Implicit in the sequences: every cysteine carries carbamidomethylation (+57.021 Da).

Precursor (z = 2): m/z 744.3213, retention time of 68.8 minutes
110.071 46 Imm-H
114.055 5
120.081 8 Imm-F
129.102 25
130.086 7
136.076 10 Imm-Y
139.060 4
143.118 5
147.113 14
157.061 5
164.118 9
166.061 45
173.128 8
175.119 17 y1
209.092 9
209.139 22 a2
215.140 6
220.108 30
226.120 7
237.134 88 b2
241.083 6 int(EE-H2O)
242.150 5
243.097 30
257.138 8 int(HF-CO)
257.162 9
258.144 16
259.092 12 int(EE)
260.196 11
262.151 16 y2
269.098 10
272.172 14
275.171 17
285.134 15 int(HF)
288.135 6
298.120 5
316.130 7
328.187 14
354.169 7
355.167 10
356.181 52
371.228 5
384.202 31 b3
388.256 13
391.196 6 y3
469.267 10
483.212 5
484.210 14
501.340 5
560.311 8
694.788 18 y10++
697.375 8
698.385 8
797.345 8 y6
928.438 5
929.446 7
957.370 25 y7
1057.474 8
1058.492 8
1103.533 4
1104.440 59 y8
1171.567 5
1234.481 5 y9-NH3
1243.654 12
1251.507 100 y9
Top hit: VHFFCNYEESR 99%
Molecular formula: C66H90N18O20S
Monoisotopic mass: 1486.6299 Da
Explained intensity: 49%
Backbone bonds with an ion: 8 of 10
From protein: 4-aminobutyrate aminotransferase, mitochondrial (Abat, P61922)
Protein positions: 71-81
Taxon: Mus musculus
Measured neutral mass: 1486.628 Da
Order not shown by the fragments: N6-E8

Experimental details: The sample comes from Mus musculus. The sample: genotype: wild type. The enzyme used for digestion was trypsin. Fragment spectra were generated by HCD and measured on Q Exactive Plus.